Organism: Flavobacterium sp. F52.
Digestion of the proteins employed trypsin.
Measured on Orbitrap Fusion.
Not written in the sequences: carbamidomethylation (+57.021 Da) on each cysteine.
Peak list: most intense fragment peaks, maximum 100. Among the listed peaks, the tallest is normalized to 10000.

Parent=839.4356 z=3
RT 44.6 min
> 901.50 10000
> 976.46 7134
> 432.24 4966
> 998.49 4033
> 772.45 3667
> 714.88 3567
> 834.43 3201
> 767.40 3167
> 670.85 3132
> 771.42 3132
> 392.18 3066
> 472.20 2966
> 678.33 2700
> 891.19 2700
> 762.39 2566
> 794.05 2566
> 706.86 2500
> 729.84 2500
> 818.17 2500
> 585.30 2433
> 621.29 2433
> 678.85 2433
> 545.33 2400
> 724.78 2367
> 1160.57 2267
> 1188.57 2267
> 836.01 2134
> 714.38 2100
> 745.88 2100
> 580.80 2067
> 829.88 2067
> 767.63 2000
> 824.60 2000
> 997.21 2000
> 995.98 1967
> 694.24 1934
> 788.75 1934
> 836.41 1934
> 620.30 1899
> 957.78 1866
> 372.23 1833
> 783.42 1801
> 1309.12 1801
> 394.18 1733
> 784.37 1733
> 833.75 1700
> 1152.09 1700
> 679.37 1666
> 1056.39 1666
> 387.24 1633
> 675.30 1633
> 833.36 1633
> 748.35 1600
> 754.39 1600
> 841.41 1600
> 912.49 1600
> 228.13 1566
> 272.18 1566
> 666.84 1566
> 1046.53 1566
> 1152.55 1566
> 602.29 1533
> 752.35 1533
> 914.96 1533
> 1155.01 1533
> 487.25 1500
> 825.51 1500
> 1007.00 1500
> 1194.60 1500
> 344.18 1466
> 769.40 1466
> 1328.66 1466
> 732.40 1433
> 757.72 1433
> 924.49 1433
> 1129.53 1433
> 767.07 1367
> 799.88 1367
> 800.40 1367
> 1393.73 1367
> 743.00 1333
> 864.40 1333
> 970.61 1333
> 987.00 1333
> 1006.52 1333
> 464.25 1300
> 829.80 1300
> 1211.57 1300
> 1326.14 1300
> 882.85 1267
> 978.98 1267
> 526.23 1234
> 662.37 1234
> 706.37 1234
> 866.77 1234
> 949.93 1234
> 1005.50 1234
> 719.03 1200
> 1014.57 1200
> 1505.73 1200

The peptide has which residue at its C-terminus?
Residue: lysine (K).

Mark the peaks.
- 432.24: y4
- 545.33: y5 +I
- 772.45: y7 +QV
- 901.50: y8 +E
- 1014.57: y9 +I
- 678.85: y12++ +NNN
- 714.38: y13++ +A
- 1006.52: y19++
- 392.18: b3 +IDY
- 620.30: b5 +ID
- 748.35: b7 +GA
- 976.46: b9 +DI
- 1160.57: b11 +LA
- 762.39: y14-NH3++
- 487.25: b4-H2O
- 602.29: b5-H2O
- 833.75: precursor-NH3+++

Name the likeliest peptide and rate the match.
  IDYIDGADILANNNIEQVILN(+0.98)GK (confidence 85%)

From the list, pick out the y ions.
y4, y5, y7, y8, y9, y12, y13 and y19.

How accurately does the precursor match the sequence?
Referenced to the computed m/z of 839.4341, the error is +1.7 ppm.

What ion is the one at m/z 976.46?
The peak at m/z 976.46 is the ion b9, which here means the first 9 residues (IDYIDGADI), charge 1+.